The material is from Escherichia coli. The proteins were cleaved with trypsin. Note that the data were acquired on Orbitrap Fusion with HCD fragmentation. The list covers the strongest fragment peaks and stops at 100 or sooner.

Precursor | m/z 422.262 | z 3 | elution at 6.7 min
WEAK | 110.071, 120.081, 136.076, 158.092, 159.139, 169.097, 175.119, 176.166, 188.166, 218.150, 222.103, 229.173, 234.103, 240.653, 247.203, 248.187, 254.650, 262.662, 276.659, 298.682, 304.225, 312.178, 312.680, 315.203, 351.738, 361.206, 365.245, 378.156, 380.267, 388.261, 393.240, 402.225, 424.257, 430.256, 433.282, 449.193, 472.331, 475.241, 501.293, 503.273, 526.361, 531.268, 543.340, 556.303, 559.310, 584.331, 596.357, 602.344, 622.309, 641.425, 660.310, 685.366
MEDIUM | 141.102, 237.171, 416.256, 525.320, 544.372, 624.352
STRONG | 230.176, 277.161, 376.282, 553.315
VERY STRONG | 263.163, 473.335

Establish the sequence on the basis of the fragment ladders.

At charge 3+, a precursor m/z of 422.262 gives a neutral mass of 1263.764 Da.

From the C-terminus, the y series, with water plus one proton (19.018) as its origin:
y1 376.282: +357.264 = K(+229.16)
y2 473.335: +97.053 = P
y3 544.372: +71.037 = A
y4 641.425: +97.053 = P
Between the last y ion and the whole peptide (MH+): 623.35 = unidentified residues

b ladder from the N-terminus, baseline proton = 1.007:
b1 416.256: +415.249 = W with the terminal +229.16
b2 553.315: +137.059 = H
b3 624.352: +71.037 = A

With a calculated mass of 1263.749 Da, [+229.1629]-WHAPAPK[+229.1629] is the matched peptide.

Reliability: 98%
Peak annotations:
imm. H	110.07
int. AP-CO	141.10
int. AP	169.10
y2^2+	237.17
b2^2+	277.16
b3^2+	312.68
b4^2+	361.21
y1	376.28
a1	388.26
b1	416.26
y2	473.34
a2	525.32
y3-H2O	526.36
y3	544.37
b2	553.32
a3	596.36
b3	624.35
y4	641.43